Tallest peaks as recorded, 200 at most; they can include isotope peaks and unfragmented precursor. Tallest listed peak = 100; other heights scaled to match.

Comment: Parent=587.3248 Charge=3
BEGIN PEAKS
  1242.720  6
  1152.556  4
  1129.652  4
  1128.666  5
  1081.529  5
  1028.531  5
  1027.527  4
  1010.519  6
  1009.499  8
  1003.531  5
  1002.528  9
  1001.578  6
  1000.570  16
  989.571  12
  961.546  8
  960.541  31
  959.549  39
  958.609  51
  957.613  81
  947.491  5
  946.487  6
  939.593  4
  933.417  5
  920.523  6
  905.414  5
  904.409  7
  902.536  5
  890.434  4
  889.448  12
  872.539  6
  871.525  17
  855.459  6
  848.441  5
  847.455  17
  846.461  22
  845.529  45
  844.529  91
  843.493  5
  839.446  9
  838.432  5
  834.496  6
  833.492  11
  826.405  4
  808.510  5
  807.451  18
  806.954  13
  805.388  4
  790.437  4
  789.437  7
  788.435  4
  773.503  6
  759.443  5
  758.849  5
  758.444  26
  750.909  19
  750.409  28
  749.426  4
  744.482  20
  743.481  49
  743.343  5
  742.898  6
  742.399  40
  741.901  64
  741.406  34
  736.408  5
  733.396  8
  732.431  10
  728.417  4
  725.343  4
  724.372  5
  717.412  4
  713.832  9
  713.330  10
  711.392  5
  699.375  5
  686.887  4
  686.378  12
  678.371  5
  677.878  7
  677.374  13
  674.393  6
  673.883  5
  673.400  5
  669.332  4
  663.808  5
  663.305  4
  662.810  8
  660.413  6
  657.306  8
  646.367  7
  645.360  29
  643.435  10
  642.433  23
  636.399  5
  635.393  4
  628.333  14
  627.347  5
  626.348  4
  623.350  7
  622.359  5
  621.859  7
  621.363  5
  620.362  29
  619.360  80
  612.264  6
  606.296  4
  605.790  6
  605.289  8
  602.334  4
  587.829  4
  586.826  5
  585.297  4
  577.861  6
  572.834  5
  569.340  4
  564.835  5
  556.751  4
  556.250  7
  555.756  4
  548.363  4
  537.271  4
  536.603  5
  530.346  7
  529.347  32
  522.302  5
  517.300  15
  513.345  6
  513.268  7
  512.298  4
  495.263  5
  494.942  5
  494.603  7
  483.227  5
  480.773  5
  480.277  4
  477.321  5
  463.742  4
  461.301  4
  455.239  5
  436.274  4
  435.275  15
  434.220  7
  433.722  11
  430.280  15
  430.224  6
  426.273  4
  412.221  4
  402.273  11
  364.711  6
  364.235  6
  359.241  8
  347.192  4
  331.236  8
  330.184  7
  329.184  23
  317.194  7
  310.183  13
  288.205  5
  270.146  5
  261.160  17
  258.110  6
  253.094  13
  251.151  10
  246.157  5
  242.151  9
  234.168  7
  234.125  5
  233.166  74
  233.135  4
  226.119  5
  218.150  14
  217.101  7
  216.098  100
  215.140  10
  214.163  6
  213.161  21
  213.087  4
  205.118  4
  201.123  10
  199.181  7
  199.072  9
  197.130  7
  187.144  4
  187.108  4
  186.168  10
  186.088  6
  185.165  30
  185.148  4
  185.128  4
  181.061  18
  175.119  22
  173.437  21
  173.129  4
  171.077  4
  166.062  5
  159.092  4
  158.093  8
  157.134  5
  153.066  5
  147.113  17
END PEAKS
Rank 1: FLQENKELLQDALAK
Est. probability: 0.99
Precursor error: +0.6 ppm
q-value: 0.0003
Stretches of unproven order: none
Peak annotations: 147.113 (y1+) | 218.150 (y2+) | 331.236 (y3+) | 402.273 (y4+) | 517.300 (y5+) | 645.360 (y6+) | 758.444 (y7+) | 871.525 (y8+) | 1000.570 (y9+) | 1128.666 (y10+) | 564.835 (y10++) | 1242.720 (y11+) | 621.859 (y11++) | 686.378 (y12++) | 750.409 (y13++) | 806.954 (y14++) | 261.160 (b2+) | 889.448 (b7+) | 1002.528 (b8+) | 201.123 (y2-NH3+) | 627.347 (y6-H2O+) | 628.333 (y6-NH3+) | 677.374 (y12-H2O++) | 741.901 (y13-NH3++) | 233.166 (a2+) | 234.168 (a2+ isotope) | 622.359 (y11++ isotope) | 646.367 (y6+ isotope) | 677.878 (y12-H2O++ isotope) | 678.371 (y12-H2O++ 2nd isotope) | 686.887 (y12++ isotope) | 742.399 (y13-NH3++ isotope) | 742.898 (y13-NH3++ 2nd isotope) | 750.909 (y13++ isotope) | 759.443 (y7+ isotope) | 807.451 (y14++ isotope) | 872.539 (y8+ isotope) | 1001.578 (y9+ isotope) | 1003.531 (b8+ isotope) | 1129.652 (y10+ isotope)
Further peaks fit a co-eluting peptide: IHLISM(ox)QSTIPYALR, 3+, precursor 586.99. Ions: 175.119 (y1+) | 251.151 (b2+) | 288.205 (y2+) | 359.241 (y3+) | 364.235 (b3+) | 477.321 (b4+) | 522.302 (y4+) | 619.360 (y5+) | 711.392 (b6+) | 833.492 (y7+) | 839.446 (b7+) | 920.523 (y8+) | 1027.527 (b9+)

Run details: The sample was sourced from Mus musculus. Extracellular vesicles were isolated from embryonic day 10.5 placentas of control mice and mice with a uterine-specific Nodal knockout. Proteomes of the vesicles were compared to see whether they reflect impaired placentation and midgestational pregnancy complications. Experimental condition: material: placental extracellular vesicles; time: embryonic day 10.5; extract: size exclusion chromatography EVs, gel band. The digesting enzyme was trypsin. The mass spectrometer was Orbitrap Fusion.